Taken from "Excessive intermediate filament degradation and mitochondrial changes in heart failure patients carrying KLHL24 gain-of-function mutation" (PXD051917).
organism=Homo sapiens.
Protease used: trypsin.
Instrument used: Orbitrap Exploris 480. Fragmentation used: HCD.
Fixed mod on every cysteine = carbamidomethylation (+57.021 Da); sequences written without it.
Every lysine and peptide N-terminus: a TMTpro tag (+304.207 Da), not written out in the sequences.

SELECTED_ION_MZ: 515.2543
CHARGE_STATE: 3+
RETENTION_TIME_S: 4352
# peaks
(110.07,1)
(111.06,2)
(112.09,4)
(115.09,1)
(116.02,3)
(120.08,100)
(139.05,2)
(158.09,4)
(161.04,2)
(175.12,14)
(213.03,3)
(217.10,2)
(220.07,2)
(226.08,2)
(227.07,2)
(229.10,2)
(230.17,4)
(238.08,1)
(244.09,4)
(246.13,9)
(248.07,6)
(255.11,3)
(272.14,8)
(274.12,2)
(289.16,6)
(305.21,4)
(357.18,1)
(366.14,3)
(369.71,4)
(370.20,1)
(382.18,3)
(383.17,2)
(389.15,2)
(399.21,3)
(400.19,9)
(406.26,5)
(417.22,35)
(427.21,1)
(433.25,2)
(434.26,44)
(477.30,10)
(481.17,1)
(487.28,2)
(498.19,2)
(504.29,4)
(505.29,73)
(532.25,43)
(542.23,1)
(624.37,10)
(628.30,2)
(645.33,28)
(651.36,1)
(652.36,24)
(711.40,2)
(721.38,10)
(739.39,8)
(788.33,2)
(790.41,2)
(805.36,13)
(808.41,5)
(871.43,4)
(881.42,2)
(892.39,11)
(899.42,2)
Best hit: EAFSCIDQNR (confident)
Chemical formula: C58[13C]7H103N17[15N]2O22S
Cleavages seen: 9 of 9
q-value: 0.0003
Annotation:
m/z 112.09: imm R-NH3
m/z 120.08: imm F
m/z 158.09: y1-NH3
m/z 175.12: y1
m/z 220.07: internal-SC-CO
m/z 244.09: internal-DQ
m/z 246.13: internal-CI-CO
m/z 248.07: internal-SC
m/z 272.14: y2-NH3
m/z 274.12: internal-CI
m/z 289.16: y2
m/z 305.21: whole tag
m/z 357.18: internal-IDQ
m/z 389.15: internal-CID
m/z 399.21: y3-H2O
m/z 400.19: y3-NH3
m/z 406.26: a1
m/z 417.22: y3
m/z 434.26: b1
m/z 477.30: a2
m/z 487.28: b2-H2O
m/z 505.29: b2
m/z 532.25: y4
m/z 624.37: a3
m/z 628.30: y5-NH3
m/z 645.33: y5
m/z 652.36: b3
m/z 711.40: a4
m/z 721.38: b4-H2O
m/z 739.39: b4
m/z 788.33: y6-NH3
m/z 805.36: y6
m/z 871.43: a5
m/z 881.42: b5-H2O
m/z 892.39: y7
m/z 899.42: b5